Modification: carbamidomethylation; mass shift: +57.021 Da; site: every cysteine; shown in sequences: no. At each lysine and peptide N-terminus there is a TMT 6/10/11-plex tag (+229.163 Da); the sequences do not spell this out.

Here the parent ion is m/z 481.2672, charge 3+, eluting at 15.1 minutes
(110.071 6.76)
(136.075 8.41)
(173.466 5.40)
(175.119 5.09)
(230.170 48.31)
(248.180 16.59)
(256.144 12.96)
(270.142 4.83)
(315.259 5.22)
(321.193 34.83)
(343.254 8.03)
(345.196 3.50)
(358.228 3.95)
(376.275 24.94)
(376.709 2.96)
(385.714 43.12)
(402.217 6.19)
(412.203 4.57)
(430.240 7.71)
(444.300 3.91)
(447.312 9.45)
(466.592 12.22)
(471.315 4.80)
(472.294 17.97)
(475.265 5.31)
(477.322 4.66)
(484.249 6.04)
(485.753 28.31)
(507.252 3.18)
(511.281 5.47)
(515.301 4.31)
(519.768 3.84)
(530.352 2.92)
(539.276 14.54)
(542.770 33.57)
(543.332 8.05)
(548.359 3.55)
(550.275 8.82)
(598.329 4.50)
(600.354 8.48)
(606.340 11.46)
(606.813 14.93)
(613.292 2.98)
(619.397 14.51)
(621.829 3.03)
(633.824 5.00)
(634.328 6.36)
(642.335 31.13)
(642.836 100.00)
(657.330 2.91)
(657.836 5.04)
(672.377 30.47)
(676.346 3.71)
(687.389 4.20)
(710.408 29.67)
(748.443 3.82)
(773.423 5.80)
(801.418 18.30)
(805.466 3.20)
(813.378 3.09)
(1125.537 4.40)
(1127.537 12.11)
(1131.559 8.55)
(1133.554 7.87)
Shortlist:
1) LEAEEATAK + a sodium ion in place of a proton (+21.982 Da) (site open) (prob. 90%)
Species: Chaetomium thermophilum
Labelled peaks: 230.170 intact tag, 385.714 y5^2+, 672.377 b4, 485.753 y7^2+, 376.275 y1, 472.294 b2, 619.397 y4, 447.312 y2, 550.275 y8^2+, 543.332 b3, 343.254 b1, 475.265 precursor-18^3+, 315.259 a1, 444.300 a2, 548.359 y3, 376.709 y5-18^2+, 530.352 y3-18

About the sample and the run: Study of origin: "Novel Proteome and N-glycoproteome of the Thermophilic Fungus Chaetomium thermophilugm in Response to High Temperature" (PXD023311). Taxonomy: Thermochaetoides thermophila. Experimental condition: strain: CGMCC 3.17990; material: mycelium; medium: CCM medium; time: 3 days growth; temperature: 30, 50 and 55 °C mixed in one TMT set; fraction: 3. The digestion used trypsin. The mass spectrometer used was Q Exactive Plus, with HCD as the fragmentation method.